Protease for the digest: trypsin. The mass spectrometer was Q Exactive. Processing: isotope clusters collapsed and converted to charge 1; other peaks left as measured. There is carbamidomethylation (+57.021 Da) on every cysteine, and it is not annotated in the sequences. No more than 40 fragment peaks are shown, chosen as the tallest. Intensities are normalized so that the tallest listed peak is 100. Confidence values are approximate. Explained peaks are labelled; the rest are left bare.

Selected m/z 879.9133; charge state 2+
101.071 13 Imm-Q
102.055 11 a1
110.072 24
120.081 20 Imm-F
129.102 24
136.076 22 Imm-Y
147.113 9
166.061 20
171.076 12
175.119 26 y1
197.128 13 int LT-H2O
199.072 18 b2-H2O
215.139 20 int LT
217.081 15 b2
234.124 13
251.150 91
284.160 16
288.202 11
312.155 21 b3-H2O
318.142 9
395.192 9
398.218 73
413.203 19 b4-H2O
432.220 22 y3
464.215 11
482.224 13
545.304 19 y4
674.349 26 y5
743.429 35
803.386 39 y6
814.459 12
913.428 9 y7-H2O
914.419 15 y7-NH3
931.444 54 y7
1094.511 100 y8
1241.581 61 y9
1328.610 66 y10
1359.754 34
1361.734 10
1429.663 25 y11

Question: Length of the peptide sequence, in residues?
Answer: Its length is 14 residues.

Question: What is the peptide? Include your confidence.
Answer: ESLTSFYQEEIQER
How sure: 99%

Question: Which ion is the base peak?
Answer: At m/z 1094.511 the ion is y8, which denotes the last 8 residues (YQEEIQER), charge 1+.

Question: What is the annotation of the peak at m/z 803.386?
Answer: Ion y6 is the peak at m/z 803.386: the last 6 residues (EEIQER), charge 1+.